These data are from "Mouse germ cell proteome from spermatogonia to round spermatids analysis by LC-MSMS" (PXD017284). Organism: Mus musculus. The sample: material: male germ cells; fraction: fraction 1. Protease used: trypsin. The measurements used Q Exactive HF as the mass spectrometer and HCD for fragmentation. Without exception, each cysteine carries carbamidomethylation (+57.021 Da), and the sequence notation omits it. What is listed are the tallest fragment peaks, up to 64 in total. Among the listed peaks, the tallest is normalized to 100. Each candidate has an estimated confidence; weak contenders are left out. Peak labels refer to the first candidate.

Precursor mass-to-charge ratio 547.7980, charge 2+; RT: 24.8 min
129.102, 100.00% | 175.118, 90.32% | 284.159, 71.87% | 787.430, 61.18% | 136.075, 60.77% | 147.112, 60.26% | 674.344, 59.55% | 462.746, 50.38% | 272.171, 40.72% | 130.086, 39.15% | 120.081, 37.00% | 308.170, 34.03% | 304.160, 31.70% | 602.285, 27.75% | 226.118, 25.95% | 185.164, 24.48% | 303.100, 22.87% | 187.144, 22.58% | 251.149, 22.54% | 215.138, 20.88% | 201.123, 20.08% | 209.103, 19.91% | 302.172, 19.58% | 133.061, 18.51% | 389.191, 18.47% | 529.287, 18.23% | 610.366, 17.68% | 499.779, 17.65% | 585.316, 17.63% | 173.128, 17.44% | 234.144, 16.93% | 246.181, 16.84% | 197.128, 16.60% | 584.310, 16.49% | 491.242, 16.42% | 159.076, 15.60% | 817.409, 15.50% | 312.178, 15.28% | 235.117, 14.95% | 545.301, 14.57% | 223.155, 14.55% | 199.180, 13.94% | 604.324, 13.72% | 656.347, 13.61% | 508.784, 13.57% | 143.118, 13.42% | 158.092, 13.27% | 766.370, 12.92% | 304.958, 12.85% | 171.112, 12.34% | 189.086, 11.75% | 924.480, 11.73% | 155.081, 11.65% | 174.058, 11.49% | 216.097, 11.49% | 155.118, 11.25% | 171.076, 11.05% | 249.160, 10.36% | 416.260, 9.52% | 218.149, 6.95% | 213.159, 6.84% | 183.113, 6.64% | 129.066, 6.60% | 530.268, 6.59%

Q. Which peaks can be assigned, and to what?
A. 175.12 = y1; 787.43 = y6; 674.34 = y5; 462.75 = y7²⁺; 308.17 = b3; 545.30 = y4; 143.12 = a2; 158.09 = y1-NH3; 171.11 = b2; 924.48 = y7; 416.26 = y3

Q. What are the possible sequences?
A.
* VAHLEEQLR 99%

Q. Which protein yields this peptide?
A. Kinesin-like protein KIF16B (Kif16b, B1AVY7), residues 761 to 769.